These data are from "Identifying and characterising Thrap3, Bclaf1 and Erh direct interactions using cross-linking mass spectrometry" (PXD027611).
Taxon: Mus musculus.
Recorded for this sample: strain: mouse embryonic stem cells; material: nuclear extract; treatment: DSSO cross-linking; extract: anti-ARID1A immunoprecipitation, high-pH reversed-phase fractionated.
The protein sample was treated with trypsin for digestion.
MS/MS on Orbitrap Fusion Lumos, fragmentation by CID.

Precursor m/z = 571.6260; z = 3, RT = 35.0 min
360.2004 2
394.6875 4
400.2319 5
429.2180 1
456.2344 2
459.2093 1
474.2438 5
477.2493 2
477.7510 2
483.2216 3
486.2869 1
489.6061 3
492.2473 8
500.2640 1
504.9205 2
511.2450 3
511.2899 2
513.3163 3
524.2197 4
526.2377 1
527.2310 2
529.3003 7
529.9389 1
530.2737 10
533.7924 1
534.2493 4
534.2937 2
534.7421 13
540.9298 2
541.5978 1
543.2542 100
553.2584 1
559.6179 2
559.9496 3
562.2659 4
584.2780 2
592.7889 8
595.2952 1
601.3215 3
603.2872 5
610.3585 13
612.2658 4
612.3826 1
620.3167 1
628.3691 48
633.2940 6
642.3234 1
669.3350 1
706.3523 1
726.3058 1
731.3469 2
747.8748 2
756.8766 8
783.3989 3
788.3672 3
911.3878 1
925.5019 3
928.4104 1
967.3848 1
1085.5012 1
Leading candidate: TVTQVVPAEGQENGQR
Match probability: 99%
Lower-ranked matches: n/a
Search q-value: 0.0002 | From protein: Apoptotic chromatin condensation inducer in the nucleus (Acin1, Q9JIX8) | Residues: 920-935 | Taxon: Mus musculus | Measured neutral mass: 1711.856 Da | Residues whose order the peaks leave open: T1-V2, P7-A8, G14-R16
What each peak is: 360.2004 y3; 474.2438 y4; 603.2872 y5; 731.3469 y6; 788.3672 y7; 394.6875 y7^2; 459.2093 y8^2; 1085.5012 y10; 543.2542 y10^2; 592.7889 y11^2; 642.3234 y12^2; 706.3523 y13^2; 756.8766 y14^2; 504.9205 y14^3; 529.3003 b5; 628.3691 b6; 925.5019 b9; 456.2344 y4-H2O; 534.2493 y10-H2O^2; 534.7421 y10-NH3^2; 584.2780 y11-NH3^2; 747.8748 y14-H2O^2; 511.2899 b5-H2O; 610.3585 b6-H2O; 483.2216 internal PAEGQ; 612.2658 internal PAEGQE